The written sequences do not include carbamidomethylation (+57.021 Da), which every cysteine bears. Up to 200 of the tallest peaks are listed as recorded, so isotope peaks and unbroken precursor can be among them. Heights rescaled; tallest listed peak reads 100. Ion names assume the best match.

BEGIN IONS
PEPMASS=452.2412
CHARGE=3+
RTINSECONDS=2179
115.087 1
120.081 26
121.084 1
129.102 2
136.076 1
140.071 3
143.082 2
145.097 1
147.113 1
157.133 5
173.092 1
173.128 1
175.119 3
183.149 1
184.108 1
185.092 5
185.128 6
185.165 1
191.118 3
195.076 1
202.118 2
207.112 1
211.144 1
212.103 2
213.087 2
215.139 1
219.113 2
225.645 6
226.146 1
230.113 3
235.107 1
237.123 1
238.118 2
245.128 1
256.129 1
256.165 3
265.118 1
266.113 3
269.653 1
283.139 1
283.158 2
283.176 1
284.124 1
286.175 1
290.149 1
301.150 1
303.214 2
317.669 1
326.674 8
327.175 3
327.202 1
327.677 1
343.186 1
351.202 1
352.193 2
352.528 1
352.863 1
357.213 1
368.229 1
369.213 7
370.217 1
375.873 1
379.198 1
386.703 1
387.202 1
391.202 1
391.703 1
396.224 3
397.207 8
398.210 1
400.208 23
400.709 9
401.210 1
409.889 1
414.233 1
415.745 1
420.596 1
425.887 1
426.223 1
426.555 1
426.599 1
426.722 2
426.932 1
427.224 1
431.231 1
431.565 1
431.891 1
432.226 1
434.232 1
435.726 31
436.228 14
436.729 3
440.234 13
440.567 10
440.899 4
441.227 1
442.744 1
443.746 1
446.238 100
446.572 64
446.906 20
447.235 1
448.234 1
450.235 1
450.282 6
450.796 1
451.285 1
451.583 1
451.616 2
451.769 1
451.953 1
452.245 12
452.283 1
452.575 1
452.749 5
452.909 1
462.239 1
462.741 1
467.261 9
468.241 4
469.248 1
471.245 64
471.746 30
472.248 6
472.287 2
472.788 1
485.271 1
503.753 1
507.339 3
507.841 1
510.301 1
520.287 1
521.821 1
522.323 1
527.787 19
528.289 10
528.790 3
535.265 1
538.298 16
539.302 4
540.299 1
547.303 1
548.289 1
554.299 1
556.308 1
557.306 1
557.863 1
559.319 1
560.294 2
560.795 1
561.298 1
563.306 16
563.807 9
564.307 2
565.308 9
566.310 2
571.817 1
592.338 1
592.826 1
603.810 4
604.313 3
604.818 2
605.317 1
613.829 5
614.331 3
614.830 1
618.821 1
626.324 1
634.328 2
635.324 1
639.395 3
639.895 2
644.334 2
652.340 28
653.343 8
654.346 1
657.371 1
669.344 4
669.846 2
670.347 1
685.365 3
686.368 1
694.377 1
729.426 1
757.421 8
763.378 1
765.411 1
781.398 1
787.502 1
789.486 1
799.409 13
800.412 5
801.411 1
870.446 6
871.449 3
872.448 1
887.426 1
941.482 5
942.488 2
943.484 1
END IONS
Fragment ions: 175.119 is y_1 +R, 303.214 is y_2 +K, 450.282 is y_3 +F, 225.645 is y_3^2+, 565.308 is y_4 +D, 283.158 is y_4^2+, 652.340 is y_5 +S, 326.674 is y_5^2+, 799.409 is y_6 +F, 400.208 is y_6^2+, 870.446 is y_7 +A, 435.726 is y_7^2+, 941.482 is y_8 +A, 471.245 is y_8^2+, 527.787 is y_9^2+ +L, 352.193 is y_9^3+, 563.306 is y_10^2+ +A, 375.873 is y_10^3+, 613.829 is y_11^2+ +T, 230.113 is b_2 +QT, 301.150 is b_3 +A, 414.233 is b_4 +L, 485.271 is b_5 +A, 556.308 is b_6 +A, 547.303 is y_4-H2O, 634.328 is y_5-H2O, 317.669 is y_5-H2O^2+, 781.398 is y_6-H2O, 391.202 is y_6-H2O^2+, 426.722 is y_7-H2O^2+, 462.239 is y_8-H2O^2+, 554.299 is y_10-H2O^2+, 212.103 is b_2-H2O, 213.087 is b_2-NH3, 283.139 is b_3-H2O, 284.124 is b_3-NH3, 396.224 is b_4-H2O, 397.207 is b_4-NH3, 467.261 is b_5-H2O, 468.241 is b_5-NH3, 538.298 is b_6-H2O, 685.365 is b_7-H2O, 887.426 is b_9-H2O, 202.118 is a_2, 446.238 is p-H2O^3+, 115.087 is AA-CO internal, 143.082 is AA internal, 145.097 is TA-CO internal, 157.133 is AL-CO internal, 173.092 is TA internal, 185.128 is AL internal, 191.118 is AF-CO internal, 207.112 is FS-CO internal, 219.113 is AF internal, 235.107 is FS internal, 256.165 is ALA internal, 286.175 is TAL internal, 290.149 is AAF internal, 327.202 is ALAA internal, 357.213 is TALA internal, 120.081 is immonium F, 121.084 is immonium F isotope, 226.146 is y_3^2+ isotope, 327.175 is y_5^2+ isotope, 327.677 is y_5^2+ 2nd isotope, 352.528 is y_9^3+ isotope, 352.863 is y_9^3+ 2nd isotope, 391.703 is y_6-H2O^2+ isotope, 398.210 is b_4-NH3 isotope, 400.709 is y_6^2+ isotope, 401.210 is y_6^2+ 2nd isotope, 427.224 is y_7-H2O^2+ isotope, 436.228 is y_7^2+ isotope, 436.729 is y_7^2+ 2nd isotope, 446.572 is p-H2O^3+ isotope, 446.906 is p-H2O^3+ 2nd isotope, 451.285 is y_3 isotope, 462.741 is y_8-H2O^2+ isotope, 469.248 is b_5-NH3 isotope, 471.746 is y_8^2+ isotope, 472.248 is y_8^2+ 2nd isotope, 528.289 is y_9^2+ isotope, 528.790 is y_9^2+ 2nd isotope, 539.302 is b_6-H2O isotope, 563.807 is y_10^2+ isotope, 564.307 is y_10^2+ 2nd isotope, 566.310 is y_4 isotope, 614.331 is y_11^2+ isotope, 614.830 is y_11^2+ 2nd isotope, 653.343 is y_5 isotope, 654.346 is y_5 2nd isotope, 686.368 is b_7-H2O isotope, 800.412 is y_6 isotope, 801.411 is y_6 2nd isotope, 871.449 is y_7 isotope, 872.448 is y_7 2nd isotope, 942.488 is y_8 isotope, 943.484 is y_8 2nd isotope
Best match: QTALAAFSDFKR (secure, 99%)
Modifications: none
Calculated mass: 1353.7041 Da
Precursor error: -1.7 ppm
Share of listed intensity explained: 81%
Observed mass: 1353.702 Da
Residues the ladder does not order: none

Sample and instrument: The sample: run type: standard. Ions fragmented via HCD. No biological sample was used; the peptides were synthesised.